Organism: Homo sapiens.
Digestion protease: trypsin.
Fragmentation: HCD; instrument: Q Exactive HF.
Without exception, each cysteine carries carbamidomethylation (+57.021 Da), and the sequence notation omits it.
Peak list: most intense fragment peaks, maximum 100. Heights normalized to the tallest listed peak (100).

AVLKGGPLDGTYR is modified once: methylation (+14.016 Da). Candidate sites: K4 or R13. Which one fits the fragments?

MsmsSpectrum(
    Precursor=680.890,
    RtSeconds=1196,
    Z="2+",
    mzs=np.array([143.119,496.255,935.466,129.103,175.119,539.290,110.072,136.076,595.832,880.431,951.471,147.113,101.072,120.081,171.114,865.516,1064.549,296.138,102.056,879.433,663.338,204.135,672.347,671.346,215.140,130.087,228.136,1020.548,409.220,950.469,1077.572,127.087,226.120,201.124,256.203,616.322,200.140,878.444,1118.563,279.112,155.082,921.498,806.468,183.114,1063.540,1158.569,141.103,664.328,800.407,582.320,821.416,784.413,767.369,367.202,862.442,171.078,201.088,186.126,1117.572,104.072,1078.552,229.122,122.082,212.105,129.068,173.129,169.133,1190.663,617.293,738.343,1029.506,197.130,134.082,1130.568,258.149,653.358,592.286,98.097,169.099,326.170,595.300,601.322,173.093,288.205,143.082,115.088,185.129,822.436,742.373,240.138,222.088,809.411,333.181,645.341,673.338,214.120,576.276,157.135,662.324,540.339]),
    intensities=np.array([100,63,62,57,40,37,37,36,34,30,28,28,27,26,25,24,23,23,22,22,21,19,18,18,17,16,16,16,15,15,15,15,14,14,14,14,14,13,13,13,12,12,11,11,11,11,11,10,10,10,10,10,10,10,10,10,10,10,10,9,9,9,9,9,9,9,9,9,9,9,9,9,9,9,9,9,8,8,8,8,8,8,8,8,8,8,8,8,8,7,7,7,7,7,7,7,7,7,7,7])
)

Site: K4. Peptide: AVLK(me)GGPLDGTYR. y1+ at 175.119, y4+ at 496.255 and y9+ at 935.466 can be explained by K4 but not by R13.

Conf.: 90%
Fragment assignments: 175.119 -> y1+ | 496.255 -> y4+ | 821.416 -> y7+ | 878.444 -> y8+ | 935.466 -> y9+ | 1077.572 -> y10+ | 539.290 -> y10++ | 1190.663 -> y11+ | 595.832 -> y11++ | 171.114 -> b2+ | 865.516 -> b9+ | 143.119 -> a2+ | 256.203 -> a3+ | 212.105 -> int. GGP | 326.170 -> int. PLD | 136.076 -> Imm-Y